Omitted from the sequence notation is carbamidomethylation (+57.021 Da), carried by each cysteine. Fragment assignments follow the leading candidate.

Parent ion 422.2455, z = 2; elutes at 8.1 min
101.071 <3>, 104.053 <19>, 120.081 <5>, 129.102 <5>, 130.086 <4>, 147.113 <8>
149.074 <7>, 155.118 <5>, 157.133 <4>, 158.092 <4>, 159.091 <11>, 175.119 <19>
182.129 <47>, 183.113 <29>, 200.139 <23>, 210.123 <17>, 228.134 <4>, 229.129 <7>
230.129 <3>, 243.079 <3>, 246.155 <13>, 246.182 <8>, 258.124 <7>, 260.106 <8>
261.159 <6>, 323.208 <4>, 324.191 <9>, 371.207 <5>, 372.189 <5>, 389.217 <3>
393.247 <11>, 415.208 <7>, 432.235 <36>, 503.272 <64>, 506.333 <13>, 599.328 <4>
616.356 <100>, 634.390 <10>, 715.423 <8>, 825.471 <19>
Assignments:
175.119 y1
246.155 y2
432.235 y3
503.272 y4
616.356 y5
715.423 y6
228.134 b2
158.092 y1-NH3
229.129 y2-NH3
415.208 y3-NH3
599.328 y5-NH3
210.123 b2-H2O
323.208 b3-H2O
324.191 b3-NH3
101.071 a1
200.139 a2
230.129 int(AW-CO)
258.124 int(AW)
371.207 int(LAW)
159.091 immonium W
Sequences that fit: {"QVLAWAR": "99%"}
Modifications: none | Formula: C39H62N12O9 | Calculated mass: 842.4763 Da | Precursor error: +0.2 ppm | Share of listed intensity explained: 61% | Measured neutral mass: 842.476 Da | Order not fixed by the main ion series: none

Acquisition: Conditions of this sample: material: cells. Cleavage enzyme: trypsin. Instrument for these spectra: Orbitrap Fusion Lumos.